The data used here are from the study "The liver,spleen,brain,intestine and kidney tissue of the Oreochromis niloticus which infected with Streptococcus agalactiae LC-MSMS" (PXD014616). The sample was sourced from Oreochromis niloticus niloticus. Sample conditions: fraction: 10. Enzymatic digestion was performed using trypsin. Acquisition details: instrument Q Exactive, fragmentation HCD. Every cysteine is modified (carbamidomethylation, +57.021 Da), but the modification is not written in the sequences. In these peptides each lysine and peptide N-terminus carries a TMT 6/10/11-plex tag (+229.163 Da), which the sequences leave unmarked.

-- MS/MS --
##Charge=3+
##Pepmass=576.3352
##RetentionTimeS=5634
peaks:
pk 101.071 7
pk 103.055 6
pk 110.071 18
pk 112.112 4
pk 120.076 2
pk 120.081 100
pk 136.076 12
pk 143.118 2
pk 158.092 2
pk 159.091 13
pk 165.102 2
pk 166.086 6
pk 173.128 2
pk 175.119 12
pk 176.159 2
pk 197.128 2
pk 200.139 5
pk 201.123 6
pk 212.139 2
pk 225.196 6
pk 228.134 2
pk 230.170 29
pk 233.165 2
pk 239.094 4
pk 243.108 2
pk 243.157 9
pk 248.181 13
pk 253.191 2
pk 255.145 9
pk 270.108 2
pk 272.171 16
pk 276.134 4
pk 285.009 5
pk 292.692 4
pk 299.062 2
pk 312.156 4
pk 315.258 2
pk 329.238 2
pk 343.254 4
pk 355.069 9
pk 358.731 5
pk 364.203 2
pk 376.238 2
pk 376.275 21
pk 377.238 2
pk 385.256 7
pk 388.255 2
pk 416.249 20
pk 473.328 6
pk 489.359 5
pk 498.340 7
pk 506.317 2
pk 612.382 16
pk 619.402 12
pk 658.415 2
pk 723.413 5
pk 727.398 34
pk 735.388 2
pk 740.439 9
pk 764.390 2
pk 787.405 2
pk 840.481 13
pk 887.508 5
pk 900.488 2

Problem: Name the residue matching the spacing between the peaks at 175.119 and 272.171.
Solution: Here the gap is 97.052, a match for proline (P) with its residue mass of 97.053.

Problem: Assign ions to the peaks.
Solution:
- 120.08: imm F
- 727.40: b(4)
- 230.17: whole tag
- 416.25: b(1)
- 272.17: y(2)
- 159.09: imm W
- 840.48: b(5)
- 175.12: y(1)
- 740.44: y(6)
- 255.15: y(2)-NH3
- 101.07: imm Q
- 498.34: y(4)
- 385.26: y(3)
- 723.41: y(6)-NH3
- 200.14: int NL-CO
- 887.51: y(7)
- 276.13: int FQ
- 312.16: int PVD
- 388.26: a(1)
- 197.13: int PV
- 243.11: int QN
- 228.13: int NL
- 158.09: y(1)-NH3

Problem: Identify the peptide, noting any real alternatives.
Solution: WPVDLFQNLLPR (prob. 99%)

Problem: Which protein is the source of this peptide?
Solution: Alpha-1,4 glucan phosphorylase (PYGM, A0A669BBY4), residues 375 to 386.

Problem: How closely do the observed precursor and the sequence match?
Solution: The m/z calculates to 576.3329, so the error is +4.0 ppm.

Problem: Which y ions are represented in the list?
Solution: y1, y2, y3, y4, y6 and y7.